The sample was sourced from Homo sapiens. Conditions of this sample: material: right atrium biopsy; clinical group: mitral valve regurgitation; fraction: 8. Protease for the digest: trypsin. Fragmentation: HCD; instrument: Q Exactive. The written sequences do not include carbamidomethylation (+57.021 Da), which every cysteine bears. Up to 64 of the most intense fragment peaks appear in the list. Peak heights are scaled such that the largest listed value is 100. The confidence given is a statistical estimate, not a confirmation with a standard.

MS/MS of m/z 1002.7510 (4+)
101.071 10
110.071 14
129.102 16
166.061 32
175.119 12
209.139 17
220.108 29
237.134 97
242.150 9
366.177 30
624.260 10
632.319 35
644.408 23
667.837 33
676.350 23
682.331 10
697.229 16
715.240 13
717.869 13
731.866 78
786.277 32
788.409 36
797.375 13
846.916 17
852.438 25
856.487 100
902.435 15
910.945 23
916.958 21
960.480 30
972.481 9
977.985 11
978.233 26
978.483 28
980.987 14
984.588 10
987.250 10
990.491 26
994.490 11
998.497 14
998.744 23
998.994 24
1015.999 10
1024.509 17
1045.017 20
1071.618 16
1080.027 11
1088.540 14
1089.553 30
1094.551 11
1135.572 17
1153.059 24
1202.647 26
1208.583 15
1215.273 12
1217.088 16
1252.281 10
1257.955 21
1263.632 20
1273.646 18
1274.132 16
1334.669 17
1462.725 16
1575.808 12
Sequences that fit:
1. VHEEEIRELQAQLQEQQVQVEM[Oxidation]DMSKPDLTAALR 90%
2. VHEEEIRELQAQLQEQQVQVEMDM[Oxidation]SKPDLTAALR 10%
The doubt is over which residue is modified.
Formula: C168H279N49O60S2
Theoretical neutral mass: 4006.9728 Da
Precursor error: +0.5 ppm
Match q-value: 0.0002
Protein's organism: Homo sapiens
Neutral mass: 4006.975 Da
Order not fixed by the main ion series: I6-L9, E21-D23, P27-D28, L29-L33
Peak identities for the leading candidate: 101.071 is Imm-Q, 110.071 is Imm-H, 175.119 is y1, 209.139 is a2, 237.134 is b2, 242.150 is internal LQ, 366.177 is b3, 624.260 is b5, 632.319 is b10 2+, 644.408 is y6, 667.837 is b11 2+, 731.866 is b12 2+, 788.409 is b13 2+, 797.375 is y14 2+, 846.916 is y15 2+, 852.438 is b14 2+, 856.487 is y8, 902.435 is y16-NH3 2+, 910.945 is y16 2+, 916.958 is b15 2+, 960.480 is y17 2+, 972.481 is b16-NH3 2+, 977.985 is y33 4+, 978.233 is y33 4+ M+1, 978.483 is y33 4+ M+2, 980.987 is b16 2+, 984.588 is y9, 998.497 is precursor-NH3 4+, 998.744 is precursor-NH3 4+ M+1, 998.994 is precursor-NH3 4+ M+2, 1015.999 is y18-NH3 2+, 1024.509 is y18 2+, 1045.017 is b17 2+, 1071.618 is y10, 1080.027 is y19-NH3 2+, 1088.540 is y19 2+, 1094.551 is b18 2+, 1135.572 is b9, 1153.059 is y20 2+, 1202.647 is y11, 1208.583 is y21-NH3 2+, 1217.088 is y21 2+, 1257.955 is y32 3+, 1263.632 is b10, 1334.669 is b11, 1462.725 is b12, 1575.808 is b13